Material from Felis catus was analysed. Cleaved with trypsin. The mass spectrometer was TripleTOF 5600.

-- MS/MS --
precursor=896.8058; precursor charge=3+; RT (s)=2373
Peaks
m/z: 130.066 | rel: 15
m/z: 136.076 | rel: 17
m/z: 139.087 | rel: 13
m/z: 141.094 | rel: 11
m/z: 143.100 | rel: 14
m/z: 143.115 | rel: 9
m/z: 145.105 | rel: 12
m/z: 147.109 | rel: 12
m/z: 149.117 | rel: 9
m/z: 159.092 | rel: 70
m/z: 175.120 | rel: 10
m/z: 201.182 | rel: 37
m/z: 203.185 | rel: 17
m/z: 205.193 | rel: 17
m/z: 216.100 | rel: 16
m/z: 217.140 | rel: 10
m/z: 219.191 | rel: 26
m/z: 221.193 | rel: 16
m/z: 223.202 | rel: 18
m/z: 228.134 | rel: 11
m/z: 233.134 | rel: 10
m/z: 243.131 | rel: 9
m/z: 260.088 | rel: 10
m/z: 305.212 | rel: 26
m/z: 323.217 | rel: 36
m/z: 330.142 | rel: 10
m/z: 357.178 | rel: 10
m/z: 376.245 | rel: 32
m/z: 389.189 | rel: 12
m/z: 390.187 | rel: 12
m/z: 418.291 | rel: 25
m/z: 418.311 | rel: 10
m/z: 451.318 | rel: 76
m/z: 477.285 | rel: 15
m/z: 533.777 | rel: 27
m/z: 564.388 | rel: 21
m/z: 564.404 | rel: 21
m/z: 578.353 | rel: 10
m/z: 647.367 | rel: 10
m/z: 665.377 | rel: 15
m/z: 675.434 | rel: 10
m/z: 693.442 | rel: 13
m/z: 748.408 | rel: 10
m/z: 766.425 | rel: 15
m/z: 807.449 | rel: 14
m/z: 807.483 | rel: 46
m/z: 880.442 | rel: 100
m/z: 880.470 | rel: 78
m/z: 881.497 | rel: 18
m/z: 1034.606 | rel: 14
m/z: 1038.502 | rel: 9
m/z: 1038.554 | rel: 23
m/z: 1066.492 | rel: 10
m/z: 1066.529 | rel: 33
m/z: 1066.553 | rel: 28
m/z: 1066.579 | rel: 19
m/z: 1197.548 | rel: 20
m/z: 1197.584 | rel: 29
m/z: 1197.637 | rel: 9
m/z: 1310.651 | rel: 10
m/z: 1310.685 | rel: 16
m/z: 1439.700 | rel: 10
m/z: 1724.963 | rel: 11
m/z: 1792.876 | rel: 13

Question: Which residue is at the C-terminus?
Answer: That is lysine (K).

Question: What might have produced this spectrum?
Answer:
- [iTRAQ8plex]-ATTSTNWMLESQNINELK[iTRAQ8plex]	confident

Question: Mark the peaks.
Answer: 159.09 is Imm-W, 305.21 is tag ion, 330.14 is internal-SQN, 357.18 is internal-INE, 376.25 is b1, 451.32 is y1, 564.40 is y2, 578.35 is b3, 647.37 is b4-18, 665.38 is b4, 675.43 is y3-18, 693.44 is y3, 748.41 is b5-18, 766.43 is b5, 807.48 is y4, 880.47 is b6, 1034.61 is y6, 1038.55 is a7, 1066.55 is b7, 1197.58 is b8, 1310.69 is b9, 1439.70 is b10

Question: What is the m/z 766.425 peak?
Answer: m/z 766.425 corresponds to b5, i.e. the first 5 residues (ATTST), charge 1+.

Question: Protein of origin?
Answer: Peroxisomal membrane protein PEX14 (PEX14, A0ABI8A219), residues 196 to 213.

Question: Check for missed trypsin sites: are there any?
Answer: None.